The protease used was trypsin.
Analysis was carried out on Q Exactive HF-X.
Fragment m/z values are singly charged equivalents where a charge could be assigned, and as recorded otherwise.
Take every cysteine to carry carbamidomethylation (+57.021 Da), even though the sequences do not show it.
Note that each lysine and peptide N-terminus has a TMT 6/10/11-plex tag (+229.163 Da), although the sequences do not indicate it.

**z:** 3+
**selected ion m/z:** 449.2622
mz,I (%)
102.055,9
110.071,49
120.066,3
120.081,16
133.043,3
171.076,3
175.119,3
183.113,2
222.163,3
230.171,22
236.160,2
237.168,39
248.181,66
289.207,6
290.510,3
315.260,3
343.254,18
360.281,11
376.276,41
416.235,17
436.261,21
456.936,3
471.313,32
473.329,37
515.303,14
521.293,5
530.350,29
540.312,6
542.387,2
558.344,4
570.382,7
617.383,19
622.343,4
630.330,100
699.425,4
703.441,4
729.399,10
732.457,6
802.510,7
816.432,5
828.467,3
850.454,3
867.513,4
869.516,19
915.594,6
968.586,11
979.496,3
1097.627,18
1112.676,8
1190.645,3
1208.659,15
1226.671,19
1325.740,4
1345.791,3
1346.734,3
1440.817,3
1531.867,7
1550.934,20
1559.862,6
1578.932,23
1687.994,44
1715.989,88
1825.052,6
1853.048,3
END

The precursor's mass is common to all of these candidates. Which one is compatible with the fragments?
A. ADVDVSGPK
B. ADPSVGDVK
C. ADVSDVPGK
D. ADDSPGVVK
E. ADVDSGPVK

A, ADVDVSGPK. Matched b and y fragment ions: 10 for A, 2 for B, 5 for C, 2 for D and 4 for E.

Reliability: 0.99
Identified fragments: y1 (376.276); y2 (473.329); y2^2+ (237.168); y3 (530.350); y4 (617.383); b2 (416.235); b3 (515.303); b4 (630.330); b5 (729.399); b6 (816.432); y5-17 (699.425); whole tag (230.171)